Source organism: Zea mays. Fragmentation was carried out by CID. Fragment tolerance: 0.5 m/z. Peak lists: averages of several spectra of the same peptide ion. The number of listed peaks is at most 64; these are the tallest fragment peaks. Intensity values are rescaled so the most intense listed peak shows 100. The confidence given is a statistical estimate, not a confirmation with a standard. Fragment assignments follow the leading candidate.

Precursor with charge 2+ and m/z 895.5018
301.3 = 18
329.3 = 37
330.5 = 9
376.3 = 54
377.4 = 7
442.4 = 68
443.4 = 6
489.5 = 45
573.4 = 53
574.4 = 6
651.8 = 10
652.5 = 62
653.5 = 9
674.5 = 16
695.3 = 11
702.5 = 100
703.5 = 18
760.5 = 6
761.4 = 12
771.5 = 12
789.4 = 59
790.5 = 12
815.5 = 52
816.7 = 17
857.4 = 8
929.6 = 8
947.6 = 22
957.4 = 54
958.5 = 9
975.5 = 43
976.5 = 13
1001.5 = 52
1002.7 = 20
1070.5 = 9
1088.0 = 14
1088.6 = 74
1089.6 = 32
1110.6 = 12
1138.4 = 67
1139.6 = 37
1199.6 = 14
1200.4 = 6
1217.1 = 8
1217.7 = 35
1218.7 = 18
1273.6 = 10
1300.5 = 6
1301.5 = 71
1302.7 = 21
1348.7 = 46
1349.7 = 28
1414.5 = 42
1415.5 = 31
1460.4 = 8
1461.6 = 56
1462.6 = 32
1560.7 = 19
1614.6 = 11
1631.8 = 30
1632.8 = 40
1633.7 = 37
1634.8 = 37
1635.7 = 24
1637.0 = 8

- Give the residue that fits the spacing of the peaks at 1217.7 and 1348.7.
  Observed difference: 131.0. Matching residue: methionine (M). Residue mass: 131.0.

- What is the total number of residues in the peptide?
  10 residues in total.

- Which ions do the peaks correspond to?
  m/z 376.3: y1
m/z 489.5: y2
m/z 652.5: y3
m/z 815.5: y4
m/z 1001.5: y5
m/z 1088.6: y6
m/z 1217.7: y7
m/z 1348.7: y8
m/z 1461.6: y9
m/z 329.3: b1
m/z 442.4: b2
m/z 573.4: b3
m/z 702.5: b4
m/z 789.4: b5
m/z 975.5: b6
m/z 1301.5: b8
m/z 1070.5: y6-18
m/z 1199.6: y7-18
m/z 771.5: b5-18
m/z 301.3: a1
m/z 674.5: a4
m/z 947.6: a6
m/z 1110.6: a7
m/z 1273.6: a8
m/z 377.4: y1+i
m/z 443.4: b2+i
m/z 574.4: b3+i
m/z 653.5: y3+i
m/z 703.5: b4+i
m/z 790.5: b5+i
m/z 816.7: y4+i
m/z 976.5: b6+i
m/z 1002.7: y5+i
m/z 1089.6: y6+i
m/z 1200.4: y7-18+i
m/z 1218.7: y7+i
m/z 1349.7: y8+i
m/z 1462.6: y9+i

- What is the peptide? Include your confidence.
  (tmt)-VLMESWYYLK(tmt)
Confidence: confident, 99%

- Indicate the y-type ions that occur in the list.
  y1, y2, y3, y4, y5, y6, y7, y8 and y9.

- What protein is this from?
  Caffeic acid 3-O-methyltransferase (COMT, Q06509), residues 136 to 145.

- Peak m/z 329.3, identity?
  For m/z 329.3, the assignment is b1: the first residue (V), charge 1+.